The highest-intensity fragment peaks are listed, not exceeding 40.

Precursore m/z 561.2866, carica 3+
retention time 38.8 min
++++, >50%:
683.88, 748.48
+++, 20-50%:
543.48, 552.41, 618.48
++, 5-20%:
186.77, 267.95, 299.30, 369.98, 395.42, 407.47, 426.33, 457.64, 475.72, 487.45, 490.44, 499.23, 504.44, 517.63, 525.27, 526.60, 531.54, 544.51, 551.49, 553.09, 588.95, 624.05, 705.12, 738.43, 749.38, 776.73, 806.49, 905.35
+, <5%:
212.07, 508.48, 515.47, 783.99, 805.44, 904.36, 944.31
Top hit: DAEMLATIVKDYQGK - confident, 99%
Modified residues: none
Error: -0.8 ppm
Share of listed intensity explained: 52%
Cleavages seen: 7 of 14
From protein: CO-methylating acetyl-CoA synthase (cdhC, A0A5D0WUM4)
Taxon: Acetobacterium wieringae
Neutral mass: 1680.838 Da
Ion assignments: y8++ = 475.72 | y13+++ = 499.23 | y9++ = 526.60 | y10-H2O++ = 553.09 | y11++ = 618.48 | y12++ = 683.88 | y6 = 738.43 | y13++ = 748.48 | y14++ = 783.99 | b9 = 944.31

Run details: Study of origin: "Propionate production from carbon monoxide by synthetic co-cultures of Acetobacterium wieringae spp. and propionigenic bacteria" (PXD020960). Species listed for the study: Acetobacterium wieringae and Anaerotignum neopropionicum DSM 3847. Experimental condition: strain: Acetobacterium wieringae strain JM + Anaerotignum neopropionicum DSM 3847; material: cell pellet; treatment: carbon monoxide with 20 mM acetate; medium: basal medium with 1 mM formate, 0.1 g/L yeast extract, 20 mM acetate, CO/N2/CO2 (50:30:20) headspace; time: day 4; extract: SDS lysate, in-gel trypsin digest; fraction: gel slice 1. enzyme=trypsin. Instrument: LTQ Orbitrap (fragmentation by CID). Fragment tolerance: 0.5 m/z.